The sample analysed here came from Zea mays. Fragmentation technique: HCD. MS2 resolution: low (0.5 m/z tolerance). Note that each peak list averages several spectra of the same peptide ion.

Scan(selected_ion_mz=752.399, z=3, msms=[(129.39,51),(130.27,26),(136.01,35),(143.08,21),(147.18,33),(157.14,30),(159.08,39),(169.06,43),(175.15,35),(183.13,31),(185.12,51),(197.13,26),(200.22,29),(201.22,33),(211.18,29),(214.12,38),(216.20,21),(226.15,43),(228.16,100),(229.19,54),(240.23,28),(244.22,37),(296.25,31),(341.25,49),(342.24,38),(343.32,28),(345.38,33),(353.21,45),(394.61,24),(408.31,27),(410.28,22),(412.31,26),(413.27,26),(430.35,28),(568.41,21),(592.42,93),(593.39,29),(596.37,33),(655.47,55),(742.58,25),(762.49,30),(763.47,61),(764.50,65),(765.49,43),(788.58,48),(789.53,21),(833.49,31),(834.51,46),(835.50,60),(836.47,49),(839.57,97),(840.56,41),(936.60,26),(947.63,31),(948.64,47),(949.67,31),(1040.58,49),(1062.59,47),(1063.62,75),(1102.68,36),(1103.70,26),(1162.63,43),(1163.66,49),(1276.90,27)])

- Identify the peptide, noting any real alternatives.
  {"PSPAPAAPVVSAGISNPSPQWPK": "high"}

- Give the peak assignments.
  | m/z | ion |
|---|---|
| 147.18 | y1 |
| 244.22 | y2 |
| 430.35 | y3 |
| 655.47 | y5 |
| 742.58 | y6 |
| 839.57 | y7 |
| 1040.58 | y9 |
| 185.12 | b2 |
| 353.21 | b4 |
| 592.42 | b7 |
| 788.58 | b9 |
| 1102.68 | b13 |
| 412.31 | y3-H2O |
| 936.60 | y8-NH3 |
| 157.14 | a2 |
| 159.08 | imm. W |
| 593.39 | b7 isotope |
| 789.53 | b9 isotope |
| 840.56 | y7 isotope |
| 1103.70 | b13 isotope |

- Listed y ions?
  y1, y2, y3, y5, y6, y7 and y9.

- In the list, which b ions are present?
  b2, b4, b7, b9 and b13.